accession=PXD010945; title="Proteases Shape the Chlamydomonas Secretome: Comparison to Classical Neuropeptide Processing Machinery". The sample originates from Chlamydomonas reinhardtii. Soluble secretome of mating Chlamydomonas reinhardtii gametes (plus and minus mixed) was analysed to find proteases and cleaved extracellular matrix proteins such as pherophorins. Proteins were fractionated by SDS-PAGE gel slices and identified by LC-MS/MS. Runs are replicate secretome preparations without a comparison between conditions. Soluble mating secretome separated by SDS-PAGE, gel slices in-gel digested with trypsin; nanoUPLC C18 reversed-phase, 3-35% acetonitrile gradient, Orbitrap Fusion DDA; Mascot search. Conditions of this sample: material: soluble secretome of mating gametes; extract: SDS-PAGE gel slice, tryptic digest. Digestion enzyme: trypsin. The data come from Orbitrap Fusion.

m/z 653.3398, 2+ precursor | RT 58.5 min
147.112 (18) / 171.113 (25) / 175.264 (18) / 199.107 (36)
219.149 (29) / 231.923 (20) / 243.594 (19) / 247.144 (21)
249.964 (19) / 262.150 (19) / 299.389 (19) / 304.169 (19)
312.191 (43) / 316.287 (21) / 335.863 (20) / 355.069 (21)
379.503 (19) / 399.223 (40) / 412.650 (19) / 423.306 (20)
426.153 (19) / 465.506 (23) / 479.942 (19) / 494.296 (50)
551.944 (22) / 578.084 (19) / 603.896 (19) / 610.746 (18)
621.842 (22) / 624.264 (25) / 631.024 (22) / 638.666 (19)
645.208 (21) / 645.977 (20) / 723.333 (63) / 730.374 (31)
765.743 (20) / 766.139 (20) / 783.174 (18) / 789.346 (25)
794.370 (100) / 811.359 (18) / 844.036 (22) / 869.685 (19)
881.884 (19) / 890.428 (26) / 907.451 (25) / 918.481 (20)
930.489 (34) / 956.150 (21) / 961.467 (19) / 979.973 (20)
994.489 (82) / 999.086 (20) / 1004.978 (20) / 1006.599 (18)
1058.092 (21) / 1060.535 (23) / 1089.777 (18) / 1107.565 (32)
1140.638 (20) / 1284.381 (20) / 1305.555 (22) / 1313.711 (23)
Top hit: TPISIAVNEM[Oxidation]SK [confident]
Modifications: oxidation on M10
Chemical formula: C55H96N14O20S
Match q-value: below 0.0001
Measured neutral mass: 1304.665 Da
Assigned peaks:
147.112 (18) <y1> / 171.113 (25) <a2> / 175.264 (18) <?> / 199.107 (36) <b2>
219.149 (29) <?> / 231.923 (20) <?> / 243.594 (19) <?> / 247.144 (21) <?>
249.964 (19) <?> / 262.150 (19) <?> / 299.389 (19) <?> / 304.169 (19) <?>
312.191 (43) <b3> / 316.287 (21) <?> / 335.863 (20) <?> / 355.069 (21) <?>
379.503 (19) <?> / 399.223 (40) <b4> / 412.650 (19) <?> / 423.306 (20) <?>
426.153 (19) <?> / 465.506 (23) <?> / 479.942 (19) <?> / 494.296 (50) <b5-H2O>
551.944 (22) <?> / 578.084 (19) <?> / 603.896 (19) <?> / 610.746 (18) <?>
621.842 (22) <?> / 624.264 (25) <y5> / 631.024 (22) <?> / 638.666 (19) <?>
645.208 (21) <?> / 645.977 (20) <?> / 723.333 (63) <y6> / 730.374 (31) <y7-CH4SO>
765.743 (20) <?> / 766.139 (20) <?> / 783.174 (18) <?> / 789.346 (25) <?>
794.370 (100) <y7> / 811.359 (18) <?> / 844.036 (22) <?> / 869.685 (19) <?>
881.884 (19) <?> / 890.428 (26) <y8-NH3> / 907.451 (25) <y8> / 918.481 (20) <?>
930.489 (34) <y9-CH4SO> / 956.150 (21) <?> / 961.467 (19) <?> / 979.973 (20) <?>
994.489 (82) <y9> / 999.086 (20) <?> / 1004.978 (20) <?> / 1006.599 (18) <?>
1058.092 (21) <?> / 1060.535 (23) <?> / 1089.777 (18) <?> / 1107.565 (32) <y10>
1140.638 (20) <?> / 1284.381 (20) <?> / 1305.555 (22) <?> / 1313.711 (23) <?>